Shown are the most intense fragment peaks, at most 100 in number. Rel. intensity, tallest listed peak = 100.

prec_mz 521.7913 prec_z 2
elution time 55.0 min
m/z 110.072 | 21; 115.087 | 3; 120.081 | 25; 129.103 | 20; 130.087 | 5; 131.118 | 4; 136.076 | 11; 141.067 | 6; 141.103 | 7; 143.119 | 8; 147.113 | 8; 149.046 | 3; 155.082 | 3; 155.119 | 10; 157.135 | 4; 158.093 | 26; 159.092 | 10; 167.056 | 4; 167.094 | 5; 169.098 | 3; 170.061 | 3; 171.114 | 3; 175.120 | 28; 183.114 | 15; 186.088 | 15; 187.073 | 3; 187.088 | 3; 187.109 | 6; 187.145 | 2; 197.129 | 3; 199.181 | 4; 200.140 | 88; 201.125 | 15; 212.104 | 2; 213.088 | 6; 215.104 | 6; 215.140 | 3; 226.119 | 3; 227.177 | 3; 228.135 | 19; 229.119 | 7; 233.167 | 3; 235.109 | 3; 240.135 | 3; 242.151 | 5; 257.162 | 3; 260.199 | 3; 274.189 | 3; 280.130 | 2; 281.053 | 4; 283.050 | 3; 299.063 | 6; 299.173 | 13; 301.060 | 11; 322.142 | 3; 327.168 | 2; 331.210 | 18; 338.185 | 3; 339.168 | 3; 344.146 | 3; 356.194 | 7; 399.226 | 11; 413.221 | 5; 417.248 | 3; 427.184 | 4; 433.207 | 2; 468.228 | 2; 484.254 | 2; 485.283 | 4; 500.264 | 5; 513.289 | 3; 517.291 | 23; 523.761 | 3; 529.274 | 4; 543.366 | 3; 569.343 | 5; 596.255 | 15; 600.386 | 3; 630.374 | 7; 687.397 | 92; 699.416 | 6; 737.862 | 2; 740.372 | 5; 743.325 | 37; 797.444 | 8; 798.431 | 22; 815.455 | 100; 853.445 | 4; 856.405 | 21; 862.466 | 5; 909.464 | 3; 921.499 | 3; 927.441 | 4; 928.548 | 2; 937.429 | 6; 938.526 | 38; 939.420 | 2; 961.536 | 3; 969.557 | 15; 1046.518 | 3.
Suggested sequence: NLQGLWGVR
P(correct): 99%
Modifications: none
Monoisotopic mass: 1041.5720 Da
Error: -3.8 ppm
Matched intensity: 50%
Backbone bonds with an ion: 8 of 8
Identified fragments:
  143.119 internal GL-CO
  158.093 y1-NH3
  159.092 imm. W
  171.114 internal GL
  175.120 y1
  186.088 internal QG
  200.140 a2
  228.135 b2
  242.151 internal LQ
  257.162 y2-NH3
  274.189 y2
  299.173 internal LQG
  331.210 y3
  338.185 b3-H2O
  339.168 b3-NH3
  356.194 b3
  413.221 b4
  500.264 y4-NH3
  517.291 y4
  630.374 y5
  687.397 y6
  798.431 y7-NH3
  815.455 y7
  928.548 y8

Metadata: Cleaved with trypsin. Instrument: Orbitrap Fusion; fragmentation: HCD.